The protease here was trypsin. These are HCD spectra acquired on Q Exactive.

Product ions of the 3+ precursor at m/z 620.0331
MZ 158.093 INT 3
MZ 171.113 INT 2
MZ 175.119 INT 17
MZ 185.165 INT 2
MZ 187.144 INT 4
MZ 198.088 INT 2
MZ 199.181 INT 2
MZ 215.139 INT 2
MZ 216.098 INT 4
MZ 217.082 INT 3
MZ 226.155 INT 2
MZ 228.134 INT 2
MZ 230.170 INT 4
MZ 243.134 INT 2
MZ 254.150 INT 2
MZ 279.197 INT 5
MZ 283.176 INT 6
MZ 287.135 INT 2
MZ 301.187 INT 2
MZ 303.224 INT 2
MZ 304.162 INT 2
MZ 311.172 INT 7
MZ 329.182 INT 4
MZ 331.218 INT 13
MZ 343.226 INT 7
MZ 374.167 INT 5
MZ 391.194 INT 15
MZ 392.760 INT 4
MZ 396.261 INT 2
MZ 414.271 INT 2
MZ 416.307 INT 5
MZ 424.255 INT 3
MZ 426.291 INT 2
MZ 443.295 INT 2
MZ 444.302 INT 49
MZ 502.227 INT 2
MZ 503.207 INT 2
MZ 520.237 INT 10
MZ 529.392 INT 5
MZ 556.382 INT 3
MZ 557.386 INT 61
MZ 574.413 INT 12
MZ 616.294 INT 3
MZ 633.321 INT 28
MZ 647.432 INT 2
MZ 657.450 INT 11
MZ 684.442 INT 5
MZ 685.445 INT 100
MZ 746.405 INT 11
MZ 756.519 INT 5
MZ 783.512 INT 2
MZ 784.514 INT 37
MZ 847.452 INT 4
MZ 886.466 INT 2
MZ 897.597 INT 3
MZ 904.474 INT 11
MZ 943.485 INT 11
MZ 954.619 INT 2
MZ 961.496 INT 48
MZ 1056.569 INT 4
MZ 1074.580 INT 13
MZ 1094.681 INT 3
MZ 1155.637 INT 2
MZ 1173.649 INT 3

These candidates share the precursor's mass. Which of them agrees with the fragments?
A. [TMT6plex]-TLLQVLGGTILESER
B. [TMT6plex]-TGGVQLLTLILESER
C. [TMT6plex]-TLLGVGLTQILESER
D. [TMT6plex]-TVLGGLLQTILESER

Chosen: A ([TMT6plex]-TLLQVLGGTILESER). Counting the matched b and y ions gives 18 for A, 7 for B, 9 for C and 8 for D.

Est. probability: 99%
Ions assigned: 175.119 -> y1; 304.162 -> y2; 391.194 -> y3; 520.237 -> y4; 633.321 -> y5; 746.405 -> y6; 847.452 -> y7; 904.474 -> y8; 961.496 -> y9; 1074.580 -> y10; 1173.649 -> y11; 331.218 -> b1; 444.302 -> b2; 557.386 -> b3; 685.445 -> b4; 784.514 -> b5; 897.597 -> b6; 954.619 -> b7; 158.093 -> y1-NH3; 287.135 -> y2-NH3; 374.167 -> y3-NH3; 502.227 -> y4-H2O; 503.207 -> y4-NH3; 616.294 -> y5-NH3; 886.466 -> y8-H2O; 943.485 -> y9-H2O; 1056.569 -> y10-H2O; 1155.637 -> y11-H2O; 426.291 -> b2-H2O; 1094.681 -> b9-H2O; 303.224 -> a1; 416.307 -> a2; 529.392 -> a3; 657.450 -> a4; 756.519 -> a5; 171.113 -> internal LG; 187.144 -> internal TI-CO; 198.088 -> internal GGT-H2O; 215.139 -> internal TI; 216.098 -> internal GGT; 217.082 -> internal ES; 228.134 -> internal QV; 243.134 -> internal LE; 329.182 -> internal LGGT; 230.170 -> intact tag